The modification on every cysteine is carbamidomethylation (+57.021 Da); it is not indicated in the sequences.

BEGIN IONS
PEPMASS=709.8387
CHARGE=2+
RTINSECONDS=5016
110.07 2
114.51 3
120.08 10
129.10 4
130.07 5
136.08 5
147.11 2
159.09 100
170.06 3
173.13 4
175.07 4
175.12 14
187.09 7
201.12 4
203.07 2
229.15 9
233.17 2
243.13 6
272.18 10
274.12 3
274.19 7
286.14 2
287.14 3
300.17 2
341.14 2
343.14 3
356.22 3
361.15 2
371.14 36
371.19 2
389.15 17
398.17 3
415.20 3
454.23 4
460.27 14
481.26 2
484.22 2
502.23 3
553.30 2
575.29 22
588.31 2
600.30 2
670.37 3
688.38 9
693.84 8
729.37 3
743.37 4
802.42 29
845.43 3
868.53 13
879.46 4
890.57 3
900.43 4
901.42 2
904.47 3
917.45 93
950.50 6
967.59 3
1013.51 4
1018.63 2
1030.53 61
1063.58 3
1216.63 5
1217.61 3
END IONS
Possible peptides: {"DSWLDNIDWVR": "99%"}
Calculated monoisotopic mass: 1417.6626 Da
Precursor error: +0.2 ppm
Bonds covered: 9 of 10
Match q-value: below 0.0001
Matched peaks:
  175.12 y1
  274.19 y2
  460.27 y3
  575.29 y4
  688.38 y5
  802.42 y6
  917.45 y7
  1030.53 y8
  203.07 b2
  389.15 b3
  502.23 b4
  670.37 y5-H2O
  1013.51 y8-NH3
  600.30 y9-NH3++
  371.14 b3-H2O
  484.22 b4-H2O
  175.07 a2
  361.15 a3
  272.18 int(WL-CO)
  274.12 int(SW)
  300.17 int(WL)
  415.20 int(WLD)
  159.09 imm(W)

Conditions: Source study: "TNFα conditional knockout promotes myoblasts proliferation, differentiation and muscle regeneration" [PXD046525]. The specimen is from Mus musculus. Nuclear/cytoplasmic protein kit extraction, sonication, acetone precipitation, trypsin digestion, DTT/IAA; nanoLC (EASY-nLC 1200, 25 cm C18, 90 min gradient) on Orbitrap Exploris 480 with FAIMS (-45/-65 V), DDA top-25 HCD. Sample details: material: primary myoblasts; genotype: floxed control (Tnf flox); time: 2 days differentiation; extract: nuclear protein fraction. Peptides were produced with trypsin as the protease. The mass spectrometer used was Orbitrap Exploris 480, with HCD as the fragmentation method.